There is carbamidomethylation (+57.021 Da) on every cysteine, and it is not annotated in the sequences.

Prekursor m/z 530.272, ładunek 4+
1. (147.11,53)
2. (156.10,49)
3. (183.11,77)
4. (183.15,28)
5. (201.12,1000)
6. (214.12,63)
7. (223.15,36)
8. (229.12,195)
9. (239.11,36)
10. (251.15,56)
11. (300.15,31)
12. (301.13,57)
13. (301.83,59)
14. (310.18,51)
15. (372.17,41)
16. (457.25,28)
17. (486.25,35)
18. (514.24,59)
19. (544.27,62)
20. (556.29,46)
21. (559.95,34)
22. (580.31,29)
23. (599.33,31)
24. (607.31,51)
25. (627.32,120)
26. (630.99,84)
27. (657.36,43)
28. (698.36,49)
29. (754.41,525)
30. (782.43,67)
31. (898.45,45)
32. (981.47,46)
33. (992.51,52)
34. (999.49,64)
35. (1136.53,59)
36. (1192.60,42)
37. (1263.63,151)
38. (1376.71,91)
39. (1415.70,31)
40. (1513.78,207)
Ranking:
1. DLAAAYHLAAETHPLSFYK: 0.99
Mods: none
Chemical formula: C99H144N24O28
Bonds covered: 12 of 18
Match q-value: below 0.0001
From protein: PWWP domain-containing protein (SMACR_04341, A0A8S9A1I4)
Position in protein: 273-291
Protein's organism: Sordaria macrospora
Fragment matches:
1. (147.11,53) [?]
2. (156.10,49) [?]
3. (183.11,77) [?]
4. (183.15,28) [?]
5. (201.12,1000) [a2]
6. (214.12,63) [internal AAA]
7. (223.15,36) [internal HL-CO]
8. (229.12,195) [b2]
9. (239.11,36) [internal TH]
10. (251.15,56) [internal HL]
11. (300.15,31) [b3]
12. (301.13,57) [internal YH]
13. (301.83,59) [?]
14. (310.18,51) [y2]
15. (372.17,41) [internal AYH]
16. (457.25,28) [y3]
17. (486.25,35) [?]
18. (514.24,59) [?]
19. (544.27,62) [y4]
20. (556.29,46) [?]
21. (559.95,34) [?]
22. (580.31,29) [?]
23. (599.33,31) [?]
24. (607.31,51) [?]
25. (627.32,120) [?]
26. (630.99,84) [?]
27. (657.36,43) [y5]
28. (698.36,49) [?]
29. (754.41,525) [y6]
30. (782.43,67) [?]
31. (898.45,45) [?]
32. (981.47,46) [?]
33. (992.51,52) [y8]
34. (999.49,64) [?]
35. (1136.53,59) [?]
36. (1192.60,42) [y10]
37. (1263.63,151) [y11]
38. (1376.71,91) [y12]
39. (1415.70,31) [?]
40. (1513.78,207) [y13]

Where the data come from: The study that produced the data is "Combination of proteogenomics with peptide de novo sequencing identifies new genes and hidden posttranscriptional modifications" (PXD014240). The material is from Sordaria macrospora. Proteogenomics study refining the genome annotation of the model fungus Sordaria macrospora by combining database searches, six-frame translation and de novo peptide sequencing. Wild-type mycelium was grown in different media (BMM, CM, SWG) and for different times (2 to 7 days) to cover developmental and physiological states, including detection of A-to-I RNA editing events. Sample conditions: strain: R19027 (wild type); genotype: wild type; genome: PRJNA391581; material: mycelium; time: 7 days; medium: BMM liquid medium; method: trypsin digestion, pH 8. The digestion used trypsin.